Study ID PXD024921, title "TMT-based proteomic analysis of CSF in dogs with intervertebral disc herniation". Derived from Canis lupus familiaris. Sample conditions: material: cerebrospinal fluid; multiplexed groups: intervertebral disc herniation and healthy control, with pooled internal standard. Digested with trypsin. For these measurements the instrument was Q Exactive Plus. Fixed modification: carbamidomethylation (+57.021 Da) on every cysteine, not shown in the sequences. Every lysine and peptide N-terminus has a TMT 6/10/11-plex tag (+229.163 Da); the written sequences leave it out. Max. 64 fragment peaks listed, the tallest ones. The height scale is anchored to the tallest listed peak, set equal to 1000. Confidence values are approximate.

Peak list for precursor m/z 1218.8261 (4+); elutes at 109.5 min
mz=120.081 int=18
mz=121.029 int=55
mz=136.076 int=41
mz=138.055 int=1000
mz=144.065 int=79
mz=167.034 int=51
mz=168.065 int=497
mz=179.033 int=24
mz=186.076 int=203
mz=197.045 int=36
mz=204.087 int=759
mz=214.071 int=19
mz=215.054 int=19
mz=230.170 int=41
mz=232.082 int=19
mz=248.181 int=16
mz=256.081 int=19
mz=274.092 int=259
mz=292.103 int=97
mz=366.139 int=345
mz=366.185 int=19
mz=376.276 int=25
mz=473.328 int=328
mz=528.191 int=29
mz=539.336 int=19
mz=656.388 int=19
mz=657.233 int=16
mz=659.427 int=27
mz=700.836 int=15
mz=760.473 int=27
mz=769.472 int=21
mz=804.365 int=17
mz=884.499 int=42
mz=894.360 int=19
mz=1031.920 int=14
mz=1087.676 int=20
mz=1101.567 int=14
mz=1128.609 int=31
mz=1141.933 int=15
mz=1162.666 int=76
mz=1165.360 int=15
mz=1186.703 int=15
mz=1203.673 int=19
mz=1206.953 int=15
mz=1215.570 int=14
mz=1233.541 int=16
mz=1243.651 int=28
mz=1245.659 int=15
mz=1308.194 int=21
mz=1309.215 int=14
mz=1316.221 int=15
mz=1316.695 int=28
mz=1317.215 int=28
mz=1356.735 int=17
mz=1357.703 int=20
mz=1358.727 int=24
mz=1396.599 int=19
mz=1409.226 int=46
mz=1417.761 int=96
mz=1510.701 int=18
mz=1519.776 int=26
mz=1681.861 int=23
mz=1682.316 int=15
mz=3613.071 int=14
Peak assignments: 376.276 = y1 +K, 473.328 = y2 +P, 659.427 = y4 +SV, 760.473 = y5 +T, 656.388 = b4, 769.472 = b5 +L, 884.499 = b6 +D, 1243.651 = b9 +MLD, 1356.735 = b10 +L, 138.055 = oxonium HexNAc fragment, 144.065 = oxonium HexNAc fragment, 168.065 = oxonium HexNAc-2H2O, 186.076 = oxonium HexNAc-H2O, 204.087 = oxonium HexNAc, 366.139 = oxonium HexHexNAc, 528.191 = oxonium Hex2HexNAc, 1316.221 = Y0++, 1417.761 = Y1++, 230.170 = whole tag
Candidates: {"GLQQLDMLDLSNNSLTSVPK carrying about 2239 Da of N-glycan of unsettled composition, taking the precursor as the M+2 isotope peak": "strong"}